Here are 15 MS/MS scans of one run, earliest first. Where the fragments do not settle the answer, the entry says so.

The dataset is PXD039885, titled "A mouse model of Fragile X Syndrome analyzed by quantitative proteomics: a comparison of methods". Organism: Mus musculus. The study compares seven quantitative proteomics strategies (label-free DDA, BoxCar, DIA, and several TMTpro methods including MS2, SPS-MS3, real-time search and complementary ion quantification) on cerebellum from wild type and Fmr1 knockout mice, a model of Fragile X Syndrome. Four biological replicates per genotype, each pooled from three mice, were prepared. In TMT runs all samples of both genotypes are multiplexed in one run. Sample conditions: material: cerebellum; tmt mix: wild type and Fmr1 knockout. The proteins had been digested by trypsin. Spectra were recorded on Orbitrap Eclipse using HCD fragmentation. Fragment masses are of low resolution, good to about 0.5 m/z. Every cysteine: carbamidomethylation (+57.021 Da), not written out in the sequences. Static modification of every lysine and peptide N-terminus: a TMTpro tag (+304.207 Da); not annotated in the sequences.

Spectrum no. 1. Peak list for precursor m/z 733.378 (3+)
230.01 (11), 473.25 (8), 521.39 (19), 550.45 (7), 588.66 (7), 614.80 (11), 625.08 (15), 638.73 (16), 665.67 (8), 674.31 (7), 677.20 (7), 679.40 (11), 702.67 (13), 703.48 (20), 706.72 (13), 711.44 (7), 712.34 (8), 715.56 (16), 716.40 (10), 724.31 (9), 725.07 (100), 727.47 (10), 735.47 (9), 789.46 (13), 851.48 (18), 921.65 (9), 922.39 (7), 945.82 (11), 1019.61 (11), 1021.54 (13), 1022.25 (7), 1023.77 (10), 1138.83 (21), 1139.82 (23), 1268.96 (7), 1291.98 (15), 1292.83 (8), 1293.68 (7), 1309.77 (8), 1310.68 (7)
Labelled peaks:
550.45 → b3
638.73 → b10 2+
674.31 → b11 2+
679.40 → y3
702.67 → y10 2+ or b12 2+
706.72 → b5
921.65 → y6
1023.77 → b8
1138.83 → b9
Proposed sequence: TGSGVSTEDHAGNNNK picked at isotope +2 (probable)
Molecular formula: C77[13C]14H148N24[15N]4O34
Theoretical neutral mass: 2195.1064 Da
Bonds covered: 7 of 15

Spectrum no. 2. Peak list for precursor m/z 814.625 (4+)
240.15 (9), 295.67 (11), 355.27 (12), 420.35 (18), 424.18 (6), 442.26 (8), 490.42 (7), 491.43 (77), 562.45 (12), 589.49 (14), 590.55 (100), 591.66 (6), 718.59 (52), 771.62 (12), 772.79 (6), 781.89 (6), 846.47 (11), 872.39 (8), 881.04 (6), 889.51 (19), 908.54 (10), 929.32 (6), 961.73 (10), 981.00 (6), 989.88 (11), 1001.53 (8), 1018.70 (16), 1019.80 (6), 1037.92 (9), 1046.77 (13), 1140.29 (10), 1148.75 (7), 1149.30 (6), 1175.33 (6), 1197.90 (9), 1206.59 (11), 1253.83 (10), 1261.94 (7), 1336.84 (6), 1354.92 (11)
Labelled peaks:
420.35 → b1
442.26 → y4
491.43 → b2
562.45 → a3
590.55 → b3
591.66 → b3 isotope
718.59 → b4
771.62 → y8
772.79 → y8 isotope
846.47 → b5
908.54 → y9
961.73 → b6
1018.70 → b7
1019.80 → b7 isotope
1336.84 → y13-NH3
Proposed sequence: DAVQQDGFNSLNTAHTTENHGTGNHSAQ (probable)
Molecular formula: C127[13C]7H204N42[15N]2O51
Theoretical neutral mass: 3254.4898 Da
Bonds covered: 10 of 27
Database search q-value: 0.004

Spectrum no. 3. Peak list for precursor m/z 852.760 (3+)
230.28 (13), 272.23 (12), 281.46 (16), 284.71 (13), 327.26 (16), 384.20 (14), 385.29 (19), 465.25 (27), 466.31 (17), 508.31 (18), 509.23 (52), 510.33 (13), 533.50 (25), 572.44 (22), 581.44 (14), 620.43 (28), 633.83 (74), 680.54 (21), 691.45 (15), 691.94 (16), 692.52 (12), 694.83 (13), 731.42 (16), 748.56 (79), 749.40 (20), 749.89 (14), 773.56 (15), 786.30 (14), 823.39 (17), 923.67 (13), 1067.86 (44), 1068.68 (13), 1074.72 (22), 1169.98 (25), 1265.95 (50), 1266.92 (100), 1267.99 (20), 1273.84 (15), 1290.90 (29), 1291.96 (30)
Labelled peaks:
272.23 → y2
533.50 → b2
581.44 → y5
620.43 → b3
633.83 → y13 2+
691.45 → b4
694.83 → b12 2+ or y6
748.56 → b5
749.40 → b5 isotope
773.56 → b14 2+
923.67 → y9
1067.86 → y11
1068.68 → y11 isotope
1074.72 → b9
1265.95 → y13
1290.90 → b11
Proposed sequence: VESAGPGGDSEPTGSTGALAHTPR picked at isotope +1 (confident)
Molecular formula: C100[13C]7H172N30[15N]2O40
Theoretical neutral mass: 2554.2584 Da
Bonds covered: 11 of 23
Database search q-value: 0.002

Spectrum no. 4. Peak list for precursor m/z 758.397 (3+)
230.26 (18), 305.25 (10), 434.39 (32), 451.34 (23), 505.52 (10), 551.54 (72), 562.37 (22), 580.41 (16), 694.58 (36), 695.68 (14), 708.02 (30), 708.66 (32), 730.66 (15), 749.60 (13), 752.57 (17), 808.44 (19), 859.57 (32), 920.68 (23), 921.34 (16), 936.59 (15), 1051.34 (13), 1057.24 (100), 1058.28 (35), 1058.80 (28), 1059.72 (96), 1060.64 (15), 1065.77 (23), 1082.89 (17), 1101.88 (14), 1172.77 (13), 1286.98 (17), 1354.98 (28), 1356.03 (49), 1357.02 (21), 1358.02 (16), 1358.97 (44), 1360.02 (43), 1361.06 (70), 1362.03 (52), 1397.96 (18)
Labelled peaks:
434.39 → b1
505.52 → b2
551.54 → y11 2+
562.37 → b3
708.02 → y14 2+
730.66 → b5
752.57 → prec-H2O 3+
859.57 → b6
920.68 → y19 2+
1101.88 → y11
1172.77 → b9
Proposed sequence: EAGPAEPTDSSGALQGGLRR (likely)

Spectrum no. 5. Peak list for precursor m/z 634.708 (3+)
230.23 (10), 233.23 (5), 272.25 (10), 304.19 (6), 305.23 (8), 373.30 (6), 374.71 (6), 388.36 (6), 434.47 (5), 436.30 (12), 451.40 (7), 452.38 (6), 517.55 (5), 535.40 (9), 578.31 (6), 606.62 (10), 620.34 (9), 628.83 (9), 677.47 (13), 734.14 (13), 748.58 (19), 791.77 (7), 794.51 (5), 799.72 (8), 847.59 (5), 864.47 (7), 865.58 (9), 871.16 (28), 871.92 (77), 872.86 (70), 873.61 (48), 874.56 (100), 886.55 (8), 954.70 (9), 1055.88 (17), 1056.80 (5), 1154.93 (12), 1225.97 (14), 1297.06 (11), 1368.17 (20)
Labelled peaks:
272.25 → y2
436.30 → b1
517.55 → b2-H2O
535.40 → b2
578.31 → y7 2+
606.62 → b3
628.83 → prec-H2O 3+
677.47 → b4
734.14 → y11 2+
748.58 → b5
791.77 → y4
847.59 → b6
954.70 → y5
1055.88 → y6
1056.80 → y6 isotope
1154.93 → y7
1225.97 → y8
1297.06 → y9
1368.17 → y10
Proposed sequence: MVAAAVTYSKPR (confident)
Molecular formula: C73[13C]14H146N18[15N]4O22S
Theoretical neutral mass: 1901.1054 Da
Bonds covered: 9 of 11
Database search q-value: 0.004

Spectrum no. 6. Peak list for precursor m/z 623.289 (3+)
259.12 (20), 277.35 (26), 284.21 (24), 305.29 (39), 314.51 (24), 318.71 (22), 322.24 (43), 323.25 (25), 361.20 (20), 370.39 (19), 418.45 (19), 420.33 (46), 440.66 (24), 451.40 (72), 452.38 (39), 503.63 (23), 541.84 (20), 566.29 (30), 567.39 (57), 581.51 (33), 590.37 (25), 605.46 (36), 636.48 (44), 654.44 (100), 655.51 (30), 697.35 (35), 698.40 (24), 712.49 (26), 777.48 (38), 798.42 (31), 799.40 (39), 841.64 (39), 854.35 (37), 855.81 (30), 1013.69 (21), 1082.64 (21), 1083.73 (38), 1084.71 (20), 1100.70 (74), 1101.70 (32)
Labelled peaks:
322.24 → y2
420.33 → b1
451.40 → y3
541.84 → y9-H2O 2+
566.29 → y4
567.39 → b2
654.44 → b3
655.51 → b3 isotope
697.35 → y5
798.42 → y6
854.35 → b5
Proposed sequence: DM(+15.99)SISNTTMDEFR picked at isotope +1 (confident)
Molecular formula: C70[13C]7H124N18[15N]2O29S2
Theoretical neutral mass: 1865.8460 Da
Bonds covered: 9 of 12
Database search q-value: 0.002

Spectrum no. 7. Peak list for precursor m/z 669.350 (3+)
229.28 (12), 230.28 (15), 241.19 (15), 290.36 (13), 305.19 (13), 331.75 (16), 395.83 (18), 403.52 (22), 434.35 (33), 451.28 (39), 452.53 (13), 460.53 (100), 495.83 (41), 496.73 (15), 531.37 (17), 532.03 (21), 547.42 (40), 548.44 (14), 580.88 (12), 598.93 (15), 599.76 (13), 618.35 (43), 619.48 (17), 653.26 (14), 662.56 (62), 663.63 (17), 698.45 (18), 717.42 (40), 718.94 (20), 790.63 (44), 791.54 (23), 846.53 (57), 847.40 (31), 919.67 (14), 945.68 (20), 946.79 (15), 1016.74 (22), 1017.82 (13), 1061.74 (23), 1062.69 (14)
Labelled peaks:
290.36 → y2
403.52 → y3
434.35 → b1
460.53 → b5 2+
531.37 → y4 or b7 2+
547.42 → b2
548.44 → b2 isotope
580.88 → b8 2+
618.35 → y5
619.48 → y5 isotope
662.56 → b3
663.63 → b3 isotope
717.42 → y6
790.63 → b4
791.54 → b4 isotope
846.53 → y7
847.40 → y7 isotope
919.67 → b5
945.68 → y8
946.79 → y8 isotope
1016.74 → y9
1017.82 → y9 isotope
1061.74 → b7
1062.69 → b7 isotope
Proposed sequence: EIDQEAAVEVSQLRD (confident)
Molecular formula: C78[13C]7H141N21[15N]2O32
Theoretical neutral mass: 2005.0289 Da
Bonds covered: 12 of 14
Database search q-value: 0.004

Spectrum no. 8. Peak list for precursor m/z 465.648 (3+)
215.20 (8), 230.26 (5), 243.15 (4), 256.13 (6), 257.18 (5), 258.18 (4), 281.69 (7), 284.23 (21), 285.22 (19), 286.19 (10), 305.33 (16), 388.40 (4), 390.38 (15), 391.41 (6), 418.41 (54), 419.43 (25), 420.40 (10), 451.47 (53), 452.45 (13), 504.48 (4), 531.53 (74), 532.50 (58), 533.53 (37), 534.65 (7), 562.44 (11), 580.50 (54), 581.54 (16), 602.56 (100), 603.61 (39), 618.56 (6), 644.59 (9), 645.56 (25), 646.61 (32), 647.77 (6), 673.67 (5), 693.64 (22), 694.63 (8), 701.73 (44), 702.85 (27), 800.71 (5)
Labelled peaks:
390.38 → a1
418.41 → b1
451.47 → y1
452.45 → y1 isotope
531.53 → b2
562.44 → y2-H2O
580.50 → y2
581.54 → y2 isotope
602.56 → b3
603.61 → b3 isotope
693.64 → y3
694.63 → y3 isotope
701.73 → b4
Proposed sequence: LIAVLEK picked at isotope +1 (possible) / LLAVLEK picked at isotope +1 (possible)
I/L variants: identical fragment masses.

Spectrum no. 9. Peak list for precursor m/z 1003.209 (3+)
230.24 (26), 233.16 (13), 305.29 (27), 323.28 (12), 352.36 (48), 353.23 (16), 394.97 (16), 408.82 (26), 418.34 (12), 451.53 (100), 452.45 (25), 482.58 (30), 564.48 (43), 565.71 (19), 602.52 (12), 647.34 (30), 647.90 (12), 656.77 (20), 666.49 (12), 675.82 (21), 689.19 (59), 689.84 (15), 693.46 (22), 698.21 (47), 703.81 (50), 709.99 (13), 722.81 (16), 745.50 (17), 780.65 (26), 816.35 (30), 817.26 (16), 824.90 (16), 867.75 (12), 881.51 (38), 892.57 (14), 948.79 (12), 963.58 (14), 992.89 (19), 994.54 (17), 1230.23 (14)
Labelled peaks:
352.36 → b3 2+
408.82 → b4 2+
451.53 → y1
482.58 → b5 2+
564.48 → y2
647.34 → b8 2+
693.46 → y3
698.21 → b9 2+
745.50 → b10-H2O 2+
780.65 → y4
816.35 → b4
817.26 → b4 isotope
881.51 → y5
963.58 → b5
994.54 → y6
Proposed sequence: FHNIM(+15.99)SNETIGTLSFLTSEIK picked at isotope +1 (confident)
Molecular formula: C122[13C]14H218N28[15N]4O41S
Theoretical neutral mass: 3005.6029 Da
Bonds covered: 11 of 20
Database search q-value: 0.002

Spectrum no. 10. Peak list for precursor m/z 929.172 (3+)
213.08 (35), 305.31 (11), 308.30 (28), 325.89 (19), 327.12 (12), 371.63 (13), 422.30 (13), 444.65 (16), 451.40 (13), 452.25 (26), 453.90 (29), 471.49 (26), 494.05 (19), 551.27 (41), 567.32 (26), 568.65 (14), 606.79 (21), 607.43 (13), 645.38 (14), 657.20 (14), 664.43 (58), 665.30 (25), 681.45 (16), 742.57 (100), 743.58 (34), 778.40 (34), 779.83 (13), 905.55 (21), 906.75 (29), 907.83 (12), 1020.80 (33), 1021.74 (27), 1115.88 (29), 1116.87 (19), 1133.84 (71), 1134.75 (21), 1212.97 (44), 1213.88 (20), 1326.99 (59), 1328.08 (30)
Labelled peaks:
452.25 → b1
551.27 → b2
606.79 → y12 2+
645.38 → y7
742.57 → y8
743.58 → y8 isotope
778.40 → y16 2+ or b12-H2O 2+
905.55 → y9
906.75 → b5
907.83 → b5 isotope
1020.80 → b6
1021.74 → b6 isotope
1115.88 → y11 or b7-H2O
1133.84 → b7
1134.75 → b7 isotope
1212.97 → y12
1326.99 → y14
1328.08 → y14 isotope
Proposed sequence: FVLNQNLPDLGGPPLYPGPTGSAR picked at isotope +1 (confident)
Molecular formula: C121[13C]7H199N31[15N]2O36
Theoretical neutral mass: 2783.4931 Da
Bonds covered: 10 of 23
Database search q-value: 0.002

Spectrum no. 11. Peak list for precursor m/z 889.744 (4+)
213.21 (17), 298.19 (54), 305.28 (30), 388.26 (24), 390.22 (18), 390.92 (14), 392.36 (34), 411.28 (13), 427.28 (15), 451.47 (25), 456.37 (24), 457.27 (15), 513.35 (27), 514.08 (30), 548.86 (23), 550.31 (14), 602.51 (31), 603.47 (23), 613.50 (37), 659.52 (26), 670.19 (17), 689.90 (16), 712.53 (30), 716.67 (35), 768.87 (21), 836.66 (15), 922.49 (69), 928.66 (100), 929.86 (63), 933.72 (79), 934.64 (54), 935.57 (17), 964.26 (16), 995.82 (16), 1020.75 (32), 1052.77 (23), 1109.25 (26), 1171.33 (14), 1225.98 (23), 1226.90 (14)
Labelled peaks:
392.36 → b1
456.37 → y4
602.51 → b3
613.50 → b10 2+
659.52 → b4
670.19 → b11 2+
716.67 → b5
768.87 → y12 2+
836.66 → y8
922.49 → y15 2+
928.66 → b7 or b16 2+
933.72 → y9
934.64 → y9 isotope
995.82 → y16 2+
Proposed sequence: SPLGGPDPAELLLM(+15.99)GSYLGKPGPPEPALR picked at isotope +2 (probable)
Molecular formula: C149[13C]14H263N35[15N]4O46S
Theoretical neutral mass: 3552.9511 Da
Bonds covered: 12 of 28

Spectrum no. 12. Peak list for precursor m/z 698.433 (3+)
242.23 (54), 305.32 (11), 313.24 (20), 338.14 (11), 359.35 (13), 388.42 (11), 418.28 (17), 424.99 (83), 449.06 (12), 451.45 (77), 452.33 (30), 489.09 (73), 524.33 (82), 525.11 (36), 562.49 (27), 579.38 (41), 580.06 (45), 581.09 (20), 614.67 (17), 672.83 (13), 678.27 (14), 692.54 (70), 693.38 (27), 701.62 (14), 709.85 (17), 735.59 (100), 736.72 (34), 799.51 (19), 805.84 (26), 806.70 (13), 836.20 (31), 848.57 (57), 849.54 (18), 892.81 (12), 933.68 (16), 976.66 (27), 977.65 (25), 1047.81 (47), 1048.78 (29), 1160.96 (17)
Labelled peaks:
418.28 → b1
424.99 → b5 2+
451.45 → y1
452.33 → y1 isotope
489.09 → b6 2+
524.33 → b7 2+ or y6 2+
562.49 → y2-NH3
579.38 → y2
692.54 → y3
693.38 → y3 isotope
701.62 → b10 2+
735.59 → b4
736.72 → b4 isotope
805.84 → y4
806.70 → y4 isotope
848.57 → b5
849.54 → b5 isotope
933.68 → y5
976.66 → b6
1047.81 → b7
1048.78 → b7 isotope
1160.96 → b8
Proposed sequence: LSTELQALQILQK (confident)
Molecular formula: C82[13C]14H167N19[15N]4O27
Theoretical neutral mass: 2092.2753 Da
Bonds covered: 10 of 12
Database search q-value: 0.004

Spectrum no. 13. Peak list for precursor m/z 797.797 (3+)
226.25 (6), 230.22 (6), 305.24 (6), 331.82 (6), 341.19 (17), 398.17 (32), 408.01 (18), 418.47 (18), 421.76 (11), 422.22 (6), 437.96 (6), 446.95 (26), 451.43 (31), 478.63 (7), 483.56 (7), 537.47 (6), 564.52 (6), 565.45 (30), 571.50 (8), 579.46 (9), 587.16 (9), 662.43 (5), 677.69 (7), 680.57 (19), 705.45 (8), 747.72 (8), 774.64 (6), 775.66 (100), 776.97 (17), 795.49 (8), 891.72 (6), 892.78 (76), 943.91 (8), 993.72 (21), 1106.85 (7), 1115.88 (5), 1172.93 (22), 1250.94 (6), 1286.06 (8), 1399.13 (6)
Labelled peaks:
226.25 → y1 2+
341.19 → y3 2+
398.17 → y4 2+
418.47 → b1
446.95 → y5 2+
451.43 → y1
537.47 → a2
565.45 → b2
579.46 → y2
587.16 → b9 2+
680.57 → y3
747.72 → a4
775.66 → b4
795.49 → y4
892.78 → y5
943.91 → b6
993.72 → y6
1106.85 → y7
1115.88 → b8
1172.93 → b9
1286.06 → b10
1399.13 → b11
Proposed sequence: IFPLPAGDGLLTPDTQK (confident)
Molecular formula: C98[13C]14H181N21[15N]4O31
Theoretical neutral mass: 2390.3706 Da
Bonds covered: 13 of 16
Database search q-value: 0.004

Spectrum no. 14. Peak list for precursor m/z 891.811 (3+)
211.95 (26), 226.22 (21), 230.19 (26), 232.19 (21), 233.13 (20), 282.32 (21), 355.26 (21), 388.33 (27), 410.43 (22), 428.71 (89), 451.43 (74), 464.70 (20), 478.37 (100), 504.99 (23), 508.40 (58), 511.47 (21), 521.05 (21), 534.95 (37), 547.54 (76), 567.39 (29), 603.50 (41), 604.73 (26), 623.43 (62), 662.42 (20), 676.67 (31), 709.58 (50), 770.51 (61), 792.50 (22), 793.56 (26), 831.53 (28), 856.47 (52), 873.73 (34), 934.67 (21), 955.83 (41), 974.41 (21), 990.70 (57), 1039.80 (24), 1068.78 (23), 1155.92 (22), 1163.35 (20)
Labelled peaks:
226.22 → y1 2+
355.26 → b4 2+
451.43 → y1
508.40 → y2
567.39 → b2
623.43 → y3
709.58 → b4
770.51 → y4
856.47 → b5
955.83 → b6
990.70 → y6
1068.78 → b7
1155.92 → b8
Proposed sequence: YVAAM(+15.99)VLSAAGDTLGYFN(+0.98)GK (confident)
Molecular formula: C109[13C]14H191N23[15N]4O36S
Theoretical neutral mass: 2672.4017 Da
Bonds covered: 11 of 19
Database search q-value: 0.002

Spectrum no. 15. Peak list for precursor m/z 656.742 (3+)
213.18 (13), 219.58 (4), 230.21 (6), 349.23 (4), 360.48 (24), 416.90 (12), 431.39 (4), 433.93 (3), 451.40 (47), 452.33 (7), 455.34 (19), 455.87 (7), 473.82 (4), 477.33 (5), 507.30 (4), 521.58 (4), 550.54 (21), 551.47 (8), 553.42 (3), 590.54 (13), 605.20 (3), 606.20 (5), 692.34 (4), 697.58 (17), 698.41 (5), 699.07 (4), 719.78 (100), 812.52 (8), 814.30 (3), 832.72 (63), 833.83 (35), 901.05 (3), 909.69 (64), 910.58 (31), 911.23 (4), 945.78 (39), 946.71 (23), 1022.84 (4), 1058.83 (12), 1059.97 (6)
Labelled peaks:
360.48 → b4 2+
416.90 → b5 2+
451.40 → y1
452.33 → y1 isotope
455.34 → y5 2+
477.33 → b2
550.54 → y2
551.47 → y2 isotope
590.54 → b3
697.58 → y3
698.41 → y3 isotope
812.52 → y4
832.72 → b5
833.83 → b5 isotope
909.69 → y5
910.58 → y5 isotope
945.78 → b6
946.71 → b6 isotope
1022.84 → y6
1058.83 → b7
1059.97 → b7 isotope
Proposed sequence: ATLEILIPDFVK picked at isotope +1 (confident)
Molecular formula: C81[13C]14H157N15[15N]4O24
Theoretical neutral mass: 1966.2000 Da
Bonds covered: 10 of 11
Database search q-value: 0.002